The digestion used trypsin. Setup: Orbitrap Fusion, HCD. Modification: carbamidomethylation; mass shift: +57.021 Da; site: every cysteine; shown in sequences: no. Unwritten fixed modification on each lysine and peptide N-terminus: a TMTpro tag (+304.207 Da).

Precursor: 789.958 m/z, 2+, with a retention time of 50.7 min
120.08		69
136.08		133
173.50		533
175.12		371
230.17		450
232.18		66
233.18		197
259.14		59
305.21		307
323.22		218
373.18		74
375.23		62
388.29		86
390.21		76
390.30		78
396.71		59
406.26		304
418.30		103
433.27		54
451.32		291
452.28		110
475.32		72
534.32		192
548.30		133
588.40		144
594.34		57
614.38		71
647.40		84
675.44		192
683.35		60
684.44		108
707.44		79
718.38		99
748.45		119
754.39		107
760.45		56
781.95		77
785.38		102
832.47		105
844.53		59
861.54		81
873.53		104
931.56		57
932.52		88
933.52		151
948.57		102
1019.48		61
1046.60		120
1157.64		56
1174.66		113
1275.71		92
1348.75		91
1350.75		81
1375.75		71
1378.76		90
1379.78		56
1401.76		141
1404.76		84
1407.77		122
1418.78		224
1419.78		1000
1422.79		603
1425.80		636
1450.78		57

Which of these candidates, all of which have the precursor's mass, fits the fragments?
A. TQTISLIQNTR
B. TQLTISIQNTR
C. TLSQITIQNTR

The answer is B. For the b and y ions, the match counts are 6 for A, 10 for B and 4 for C.

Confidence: confident
Peak assignments:
ion	m/z
y1	175.12
y3	390.21
y6	718.38
y8	932.52
b1	406.26
b2	534.32
b3	647.40
b4	748.45
b5	861.54
b6	948.57
y2-NH3	259.14
y3-NH3	373.18
whole tag	305.21